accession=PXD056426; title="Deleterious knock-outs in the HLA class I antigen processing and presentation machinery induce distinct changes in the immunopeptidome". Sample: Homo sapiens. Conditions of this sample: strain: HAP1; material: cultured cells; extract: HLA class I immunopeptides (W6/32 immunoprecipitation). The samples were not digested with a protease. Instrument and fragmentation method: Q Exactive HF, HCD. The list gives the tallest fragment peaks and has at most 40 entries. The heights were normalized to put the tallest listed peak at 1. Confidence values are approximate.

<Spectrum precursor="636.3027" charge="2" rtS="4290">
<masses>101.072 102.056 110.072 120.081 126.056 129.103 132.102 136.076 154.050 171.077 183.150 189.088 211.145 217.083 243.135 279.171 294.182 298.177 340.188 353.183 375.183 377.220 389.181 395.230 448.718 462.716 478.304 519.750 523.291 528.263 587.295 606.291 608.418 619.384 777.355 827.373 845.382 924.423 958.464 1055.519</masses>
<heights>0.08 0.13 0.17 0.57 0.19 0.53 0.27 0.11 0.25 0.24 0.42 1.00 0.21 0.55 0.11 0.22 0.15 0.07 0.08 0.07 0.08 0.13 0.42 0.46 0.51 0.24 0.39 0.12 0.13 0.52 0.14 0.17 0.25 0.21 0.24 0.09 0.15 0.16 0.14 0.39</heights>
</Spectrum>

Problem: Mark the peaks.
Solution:
- 189.088: a2
- 120.081: immonium F
- 217.083: b2
- 528.263: y9(2+)
- 183.150: internal PL-28
- 1055.519: y9
- 132.102: y1
- 279.171: y2
- 211.145: internal PL
- 110.072: immonium H
- 606.291: internal PLEEH
- 845.382: y7
- 958.464: y8
- 587.295: y5
- 102.056: immonium E
- 519.750: y9-17(2+)
- 243.135: internal LE
- 827.373: y7-18
- 340.188: internal EPL

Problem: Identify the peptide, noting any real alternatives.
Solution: SEPLEEHGNFL
Match confidence: 0.99

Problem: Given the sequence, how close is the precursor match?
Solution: With a calculated m/z of 636.2988, the error comes to +6.2 ppm.

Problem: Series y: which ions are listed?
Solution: y1, y2, y5, y7, y8 and y9.

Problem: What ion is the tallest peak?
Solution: Ion: a2. m/z: 189.088. Corresponds to the first 2 residues (SE), charge 1+, minus CO.

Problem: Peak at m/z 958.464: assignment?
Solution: The peak at m/z 958.464 is y8: the last 8 residues (LEEHGNFL), charge 1+.